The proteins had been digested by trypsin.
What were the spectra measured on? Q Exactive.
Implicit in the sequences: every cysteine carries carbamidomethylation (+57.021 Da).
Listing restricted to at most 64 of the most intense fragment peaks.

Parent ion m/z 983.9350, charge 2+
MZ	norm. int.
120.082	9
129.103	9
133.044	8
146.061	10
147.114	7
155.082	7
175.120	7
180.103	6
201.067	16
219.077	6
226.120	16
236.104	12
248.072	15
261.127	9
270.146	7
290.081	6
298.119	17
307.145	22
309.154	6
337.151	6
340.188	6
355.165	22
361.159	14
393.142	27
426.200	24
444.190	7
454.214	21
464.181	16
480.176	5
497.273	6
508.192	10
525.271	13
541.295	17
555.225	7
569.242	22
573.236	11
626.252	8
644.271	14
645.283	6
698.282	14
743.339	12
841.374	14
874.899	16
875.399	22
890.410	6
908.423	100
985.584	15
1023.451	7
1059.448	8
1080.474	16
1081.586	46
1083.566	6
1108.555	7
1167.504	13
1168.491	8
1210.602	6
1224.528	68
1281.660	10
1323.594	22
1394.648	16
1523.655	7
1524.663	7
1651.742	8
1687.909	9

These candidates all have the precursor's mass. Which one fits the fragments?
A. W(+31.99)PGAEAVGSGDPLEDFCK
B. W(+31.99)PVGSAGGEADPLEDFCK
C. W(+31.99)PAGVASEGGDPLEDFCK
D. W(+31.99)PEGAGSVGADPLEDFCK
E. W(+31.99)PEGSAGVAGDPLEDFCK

A (W(+31.99)PGAEAVGSGDPLEDFCK). b and y ions matched to peaks: 18 for A, 10 for B, 13 for C, 12 for D and 11 for E.

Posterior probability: 0.90
Labelled peaks:
- 120.082: imm. F
- 129.103: y1-H2O
- 133.044: imm. C(cam)
- 147.114: y1
- 155.082: int(PG)
- 226.120: int(PGA)
- 298.119: b2-H2O
- 307.145: y2
- 340.188: int(PLE)
- 355.165: int(PGAE)
- 426.200: int(PGAEA)
- 444.190: b4
- 454.214: y3
- 525.271: int(PGAEAV)
- 555.225: b5-H2O
- 569.242: y4
- 573.236: b5
- 644.271: b6
- 698.282: y5
- 743.339: b7
- 874.899: y17++
- 875.399: y17++ M+1
- 890.410: y7-H2O
- 908.423: y7
- 1023.451: y8
- 1059.448: b11
- 1080.474: y9
- 1167.504: y10
- 1224.528: y11
- 1323.594: y12
- 1651.742: y16